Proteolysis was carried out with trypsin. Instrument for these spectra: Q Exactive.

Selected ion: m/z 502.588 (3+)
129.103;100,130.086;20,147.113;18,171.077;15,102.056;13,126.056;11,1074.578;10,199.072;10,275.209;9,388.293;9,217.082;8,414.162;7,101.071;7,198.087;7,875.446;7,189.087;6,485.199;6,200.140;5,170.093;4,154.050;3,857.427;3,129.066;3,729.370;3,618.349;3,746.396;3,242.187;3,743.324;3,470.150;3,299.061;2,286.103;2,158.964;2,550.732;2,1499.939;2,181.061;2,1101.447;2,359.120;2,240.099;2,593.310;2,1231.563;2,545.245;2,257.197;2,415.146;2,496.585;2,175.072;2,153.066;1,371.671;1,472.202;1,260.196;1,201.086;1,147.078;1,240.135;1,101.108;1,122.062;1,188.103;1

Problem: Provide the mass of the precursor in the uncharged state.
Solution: It is 1504.742 Da, since (m/z − 1.00728) × 3 gives that value.

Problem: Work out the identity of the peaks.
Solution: y1 at 147.113 | y2 at 275.209 | y3 at 388.293 | y5 at 618.349 | y6 at 746.396 | y7 at 875.446 | y9 at 1074.578 | b11 at 1231.563 | y1-H2O at 129.103 | y1-NH3 at 130.086 | y2-H2O at 257.197 | y6-NH3 at 729.370 | y7-H2O at 857.427 | y10-H2O++ at 593.310 | b2-H2O at 198.087 | b2-NH3 at 199.072 | b3-NH3 at 286.103 | b4-H2O at 414.162 | b4-NH3 at 415.146 | b5-H2O at 485.199 | b7-NH3 at 743.324 | b7-H2O++ at 371.671 | b10-NH3 at 1101.447 | b10-H2O++ at 550.732 | a1 at 101.071 | a2 at 188.103 | parent-H2O+++ at 496.585 | int. SS-CO at 147.078 | int. SS at 175.072 | int. SE-CO at 189.087 | int. AK at 200.140 | int. EA at 201.086 | int. SE at 217.082 | int. LK at 242.187 | int. QDD at 359.120 | int. QDDL at 472.202 | K immonium at 101.108 | E immonium at 102.056

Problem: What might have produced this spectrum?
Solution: QSSEAKEQDDLKK, secure, 99%

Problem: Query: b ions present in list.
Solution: b11.

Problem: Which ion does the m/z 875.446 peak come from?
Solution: m/z 875.446 is labelled y7, which refers to the last 7 residues (EQDDLKK), charge 1+.

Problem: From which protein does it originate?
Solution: Treponemal membrane protein A (tmpA, P29721, Treponema phagedenis), residues 80 to 92 (other genes whose proteins hold it: 1).

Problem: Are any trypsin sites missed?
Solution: 2 altogether: after K6 and K12.